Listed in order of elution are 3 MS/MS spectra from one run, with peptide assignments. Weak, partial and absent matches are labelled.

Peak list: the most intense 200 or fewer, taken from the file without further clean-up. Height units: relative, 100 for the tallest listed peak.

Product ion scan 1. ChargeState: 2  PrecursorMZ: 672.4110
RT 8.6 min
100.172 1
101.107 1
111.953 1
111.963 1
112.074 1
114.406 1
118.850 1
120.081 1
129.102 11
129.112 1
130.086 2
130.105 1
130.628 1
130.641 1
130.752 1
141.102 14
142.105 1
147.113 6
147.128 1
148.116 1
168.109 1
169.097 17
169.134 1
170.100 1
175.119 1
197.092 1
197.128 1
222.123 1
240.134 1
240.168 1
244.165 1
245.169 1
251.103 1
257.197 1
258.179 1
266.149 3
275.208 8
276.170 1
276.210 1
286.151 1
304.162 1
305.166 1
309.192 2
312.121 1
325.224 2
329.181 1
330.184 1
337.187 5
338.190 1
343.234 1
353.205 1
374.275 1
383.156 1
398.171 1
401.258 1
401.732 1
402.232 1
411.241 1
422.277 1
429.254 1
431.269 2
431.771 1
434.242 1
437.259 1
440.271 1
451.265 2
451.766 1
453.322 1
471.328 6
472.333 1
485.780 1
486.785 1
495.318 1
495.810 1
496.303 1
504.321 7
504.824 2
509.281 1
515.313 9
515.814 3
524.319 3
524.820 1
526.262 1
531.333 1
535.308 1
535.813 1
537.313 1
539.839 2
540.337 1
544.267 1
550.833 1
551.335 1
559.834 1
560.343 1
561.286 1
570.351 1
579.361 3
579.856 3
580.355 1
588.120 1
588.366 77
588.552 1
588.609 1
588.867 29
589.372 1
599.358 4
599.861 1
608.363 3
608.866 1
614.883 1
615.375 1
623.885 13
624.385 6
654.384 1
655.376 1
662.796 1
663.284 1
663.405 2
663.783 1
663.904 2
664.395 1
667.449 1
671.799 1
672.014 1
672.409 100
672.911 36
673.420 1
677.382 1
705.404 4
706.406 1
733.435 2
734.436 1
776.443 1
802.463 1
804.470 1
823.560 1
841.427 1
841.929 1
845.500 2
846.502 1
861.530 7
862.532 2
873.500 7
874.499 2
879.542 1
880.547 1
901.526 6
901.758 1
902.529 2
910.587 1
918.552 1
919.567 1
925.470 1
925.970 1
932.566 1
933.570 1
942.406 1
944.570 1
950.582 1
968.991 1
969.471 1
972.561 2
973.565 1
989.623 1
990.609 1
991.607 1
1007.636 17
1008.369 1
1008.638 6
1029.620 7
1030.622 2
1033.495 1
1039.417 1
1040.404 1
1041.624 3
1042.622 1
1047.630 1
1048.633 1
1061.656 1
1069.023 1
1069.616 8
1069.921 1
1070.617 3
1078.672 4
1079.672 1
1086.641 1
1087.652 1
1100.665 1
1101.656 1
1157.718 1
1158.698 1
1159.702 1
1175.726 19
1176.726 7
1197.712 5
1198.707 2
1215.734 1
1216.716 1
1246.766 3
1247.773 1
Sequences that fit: {"PAPAPSRPVPVKK": "99%"}
Annotated peaks: 672.409 = precursor^2, 588.366 = y11^2, 672.911 = precursor^2 13C, 588.867 = y11^2 13C, 1175.726 = y11, 1007.636 = y9, 169.097 = b2, 141.102 = a2, 623.885 = y12^2, 129.102 = y1-H2O, 1069.616 = b11, 275.208 = y2, 1176.726 = y11 13C, 873.500 = b9, 504.321 = y9^2, 624.385 = y12^2 13C, 1008.638 = y9 13C, 147.113 = y1, 471.328 = y4, 337.187 = b4, 1197.712 = b12, 1078.672 = y10, 599.358 = b12^2, 1041.624 = a11, 579.361 = y11-H2O^2, 1070.617 = b11 13C, 266.149 = b3, 1246.766 = y12, 130.086 = y1-NH3, 1198.707 = b12 13C, 663.405 = precursor-H2O^2, 504.824 = y9^2 13C, 845.500 = a9, 663.904 = precursor-H2O^2 13C, 874.499 = b9 13C, 325.224 = internal PVK, 309.192 = a4, 539.839 = y10^2, 1079.672 = y10 13C, 599.861 = b12^2 13C, 257.197 = y2-H2O, 990.609 = y9-NH3, 1042.622 = a11 13C, 667.449 = y6, 495.810 = y9-NH3^2, 240.134 = internal APA, 535.308 = b11^2, 989.623 = y9-H2O, 1247.773 = y12 13C, 485.780 = b10^2, 1158.698 = y11-NH3, 472.333 = y4 13C, 170.100 = b2 13C, 495.318 = y9-H2O^2, 509.281 = internal PAPSR, 910.587 = y8, 1157.718 = y11-H2O, 258.179 = y2-NH3, 615.375 = y12-NH3^2, 197.128 = internal PV, 614.883 = y12-H2O^2, 142.105 = a2 13C, 276.210 = y2 13C, 846.502 = a9 13C, 330.184 = b7-H2O^2, 540.337 = y10^2 13C, 338.190 = b4 13C, 169.134 = internal PV-CO, 374.275 = y3, 101.107 = imm K, 130.105 = y1-H2O 13C, 537.313 = internal PSRPV, 991.607 = y9-NH3 13C, 535.813 = b11^2 13C, 1159.702 = y11-NH3 13C, 1061.656 = y10-NH3, 434.242 = b5, 589.372 = y11^2 13C2, 129.112 = imm R, 148.116 = y1 13C

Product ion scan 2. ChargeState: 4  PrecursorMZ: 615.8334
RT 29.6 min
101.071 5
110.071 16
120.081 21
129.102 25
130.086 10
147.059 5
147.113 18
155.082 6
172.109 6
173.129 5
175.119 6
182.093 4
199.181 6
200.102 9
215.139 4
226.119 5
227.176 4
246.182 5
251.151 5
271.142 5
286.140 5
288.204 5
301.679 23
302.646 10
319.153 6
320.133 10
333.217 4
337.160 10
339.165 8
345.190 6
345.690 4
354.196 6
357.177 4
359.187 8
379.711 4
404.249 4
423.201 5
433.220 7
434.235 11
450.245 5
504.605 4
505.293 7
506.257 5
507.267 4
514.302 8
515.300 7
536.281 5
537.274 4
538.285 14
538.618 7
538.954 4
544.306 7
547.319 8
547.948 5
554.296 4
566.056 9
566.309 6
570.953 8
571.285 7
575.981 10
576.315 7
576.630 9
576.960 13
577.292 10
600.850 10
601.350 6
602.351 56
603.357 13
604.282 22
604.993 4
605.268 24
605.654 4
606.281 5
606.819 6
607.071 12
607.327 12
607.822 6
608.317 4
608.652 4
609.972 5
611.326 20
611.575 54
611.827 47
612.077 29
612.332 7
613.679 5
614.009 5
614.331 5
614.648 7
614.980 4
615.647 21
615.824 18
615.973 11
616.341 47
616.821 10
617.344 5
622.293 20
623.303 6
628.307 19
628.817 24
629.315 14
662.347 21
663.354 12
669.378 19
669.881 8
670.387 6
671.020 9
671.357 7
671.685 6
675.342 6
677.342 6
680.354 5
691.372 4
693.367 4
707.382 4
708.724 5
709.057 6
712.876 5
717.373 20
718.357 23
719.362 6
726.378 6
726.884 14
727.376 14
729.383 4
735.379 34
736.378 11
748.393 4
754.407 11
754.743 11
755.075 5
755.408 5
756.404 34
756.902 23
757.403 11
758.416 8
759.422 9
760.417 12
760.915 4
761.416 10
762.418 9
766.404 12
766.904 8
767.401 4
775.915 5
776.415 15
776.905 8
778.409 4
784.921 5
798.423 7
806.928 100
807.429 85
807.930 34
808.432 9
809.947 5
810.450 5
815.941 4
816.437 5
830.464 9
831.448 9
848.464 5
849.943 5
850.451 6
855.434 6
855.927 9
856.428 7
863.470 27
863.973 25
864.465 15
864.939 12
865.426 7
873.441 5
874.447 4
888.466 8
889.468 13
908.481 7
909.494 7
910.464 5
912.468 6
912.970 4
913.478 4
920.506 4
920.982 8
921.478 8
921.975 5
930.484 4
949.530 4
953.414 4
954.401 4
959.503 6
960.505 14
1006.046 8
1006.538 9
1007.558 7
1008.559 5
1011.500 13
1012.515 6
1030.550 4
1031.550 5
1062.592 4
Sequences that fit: {"QAHIGDIITC(pam)HIRESIPTASVK": "75%"}
Annotated peaks: 806.928 = y14^2, 807.429 = y14^2 13C, 602.351 = y6, 611.575 = precursor-NH3^4, 611.827 = precursor-NH3^4 13C, 756.404 = y13^2, 807.930 = y14^2 13C2, 735.379 = b7, 612.077 = precursor-NH3^4 13C2, 863.470 = y15^2, 863.973 = y15^2 13C, 129.102 = y1-H2O, 605.268 = b6-NH3, 718.357 = b7-NH3, 301.679 = y6^2, 756.902 = y13^2 13C, 604.282 = b6-H2O, 611.326 = precursor-H2O^4, 622.293 = b6, 717.373 = b7-H2O, 669.378 = y12^2, 147.113 = y1, 110.071 = imm H, 538.285 = y14^3, 603.357 = y6 13C, 864.939 = b15-NH3^2, 754.743 = y20^3 13C, 754.407 = y20^3, 757.403 = y13^2 13C2, 736.378 = b7 13C, 320.133 = b3-NH3, 575.981 = y15^3, 130.086 = y1-NH3, 600.850 = y11^2, 337.160 = b3, 302.646 = b6-H2O^2, 808.432 = y14^2 13C3, 200.102 = b2, 671.020 = y18^3, 566.056 = y20^4, 669.881 = y12^2 13C, 921.478 = b16-H2O^2 13C, 1006.046 = y18^2, 359.187 = b7-H2O^2, 920.982 = b16-H2O^2, 798.423 = y14-NH3^2, 671.357 = y18^3 13C, 612.332 = precursor-NH3^4 13C3, 538.618 = y14^3 13C, 576.315 = y15^3 13C, 505.293 = y5, 433.220 = b4-NH3, 544.306 = y10^2, 199.181 = internal II-CO, 719.362 = b7-NH3 13C, 172.109 = a2, 709.057 = y19^3 13C, 601.350 = y11^2 13C, 319.153 = b3-H2O, 566.309 = y20^4 13C, 670.387 = y12^2 13C2, 921.975 = b16-H2O^2 13C2, 848.464 = b8, 251.151 = internal HI, 708.724 = y19^3, 423.201 = internal HIGD, 450.245 = b4, 286.140 = internal IGD, 101.071 = a1, 614.009 = y16^3 13C, 873.441 = b15^2, 613.679 = y16^3, 755.075 = y20^3 13C2, 755.408 = y20^3 13C3, 246.182 = y2, 707.382 = a7, 504.605 = y13^3, 182.093 = b2-H2O, 538.954 = y14^3 13C2, 404.249 = y4, 507.267 = b5, 227.176 = internal II, 357.177 = internal PTAS, 333.217 = y3, 215.139 = internal IT

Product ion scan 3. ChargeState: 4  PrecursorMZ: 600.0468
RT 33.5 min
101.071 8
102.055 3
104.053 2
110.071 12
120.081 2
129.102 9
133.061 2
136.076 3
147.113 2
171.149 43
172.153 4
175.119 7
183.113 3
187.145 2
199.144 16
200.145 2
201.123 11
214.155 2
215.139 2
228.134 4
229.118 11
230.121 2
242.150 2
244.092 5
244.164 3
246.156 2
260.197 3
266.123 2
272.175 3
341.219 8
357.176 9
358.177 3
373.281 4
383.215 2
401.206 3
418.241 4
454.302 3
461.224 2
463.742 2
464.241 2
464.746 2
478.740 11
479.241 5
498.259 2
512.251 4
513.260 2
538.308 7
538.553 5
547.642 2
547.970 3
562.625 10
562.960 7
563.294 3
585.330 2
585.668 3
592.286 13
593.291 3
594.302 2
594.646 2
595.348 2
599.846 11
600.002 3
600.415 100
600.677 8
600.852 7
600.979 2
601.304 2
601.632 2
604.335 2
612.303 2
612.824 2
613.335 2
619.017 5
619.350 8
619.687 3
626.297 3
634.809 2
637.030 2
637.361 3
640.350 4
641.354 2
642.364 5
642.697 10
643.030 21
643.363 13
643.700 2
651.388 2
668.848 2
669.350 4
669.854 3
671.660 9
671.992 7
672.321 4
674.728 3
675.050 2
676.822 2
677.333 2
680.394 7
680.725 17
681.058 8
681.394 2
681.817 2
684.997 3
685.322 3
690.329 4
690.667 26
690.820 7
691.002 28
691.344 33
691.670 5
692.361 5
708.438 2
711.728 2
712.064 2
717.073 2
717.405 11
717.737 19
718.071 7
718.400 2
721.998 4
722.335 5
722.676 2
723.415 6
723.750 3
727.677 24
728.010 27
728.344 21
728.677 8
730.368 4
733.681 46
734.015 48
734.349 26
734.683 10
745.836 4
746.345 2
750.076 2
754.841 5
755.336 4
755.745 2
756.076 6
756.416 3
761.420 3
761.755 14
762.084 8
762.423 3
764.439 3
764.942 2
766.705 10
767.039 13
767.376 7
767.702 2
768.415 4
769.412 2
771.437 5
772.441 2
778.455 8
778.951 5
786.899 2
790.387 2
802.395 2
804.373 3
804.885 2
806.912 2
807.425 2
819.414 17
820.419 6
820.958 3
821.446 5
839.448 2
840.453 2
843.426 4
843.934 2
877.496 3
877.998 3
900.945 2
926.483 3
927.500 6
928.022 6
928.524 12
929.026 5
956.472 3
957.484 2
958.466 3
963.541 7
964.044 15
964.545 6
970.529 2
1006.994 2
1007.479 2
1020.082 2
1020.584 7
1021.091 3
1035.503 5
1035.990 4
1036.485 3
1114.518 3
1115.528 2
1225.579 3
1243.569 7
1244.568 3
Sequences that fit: {"VVEGPDDIRSMLEHQVC(pam)GSVR": "75%"}
Annotated peaks: 734.015 = y19^3 13C, 733.681 = y19^3, 171.149 = a2, 691.002 = y18^3 13C, 734.349 = y19^3 13C2, 690.667 = y18^3, 819.414 = y7, 199.144 = b2, 592.286 = y5, 767.039 = y20^3 13C, 110.071 = imm H, 478.740 = y8^2, 734.683 = y19^3 13C3, 562.625 = y14^3, 766.705 = y20^3, 671.660 = y17^3, 101.071 = imm Q, 562.960 = y14^3 13C, 767.376 = y20^3 13C2, 671.992 = y17^3 13C, 175.119 = y1, 820.419 = y7 13C, 479.241 = y8^2 13C, 1035.503 = y18^2, 843.426 = y14^2, 172.153 = a2 13C, 418.241 = y4, 672.321 = y17^3 13C2, 956.472 = y8, 563.294 = y14^3 13C2, 102.055 = imm E, 593.291 = y5 13C, 401.206 = y7-H2O^2, 958.466 = y16^2, 104.053 = imm M, 843.934 = y14^2 13C, 1006.994 = y17^2, 900.945 = y15^2, 802.395 = y7-NH3, 957.484 = y8 13C

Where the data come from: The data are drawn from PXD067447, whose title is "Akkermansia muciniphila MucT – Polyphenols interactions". The analysed material came from Akkermansia muciniphila ATCC BAA-835. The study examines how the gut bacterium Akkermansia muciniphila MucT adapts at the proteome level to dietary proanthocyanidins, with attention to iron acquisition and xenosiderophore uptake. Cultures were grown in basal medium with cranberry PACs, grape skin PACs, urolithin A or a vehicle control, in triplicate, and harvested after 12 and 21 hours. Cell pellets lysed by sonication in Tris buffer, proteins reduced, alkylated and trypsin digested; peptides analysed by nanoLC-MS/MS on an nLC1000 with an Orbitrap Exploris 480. Experimental condition: strain: MucT (ATCC BAA-835); material: cells; medium: basal medium; treatment: vehicle control; time: 12 h. Cleaved with trypsin. Instrument used: Orbitrap Exploris 480. Fragmentation used: HCD.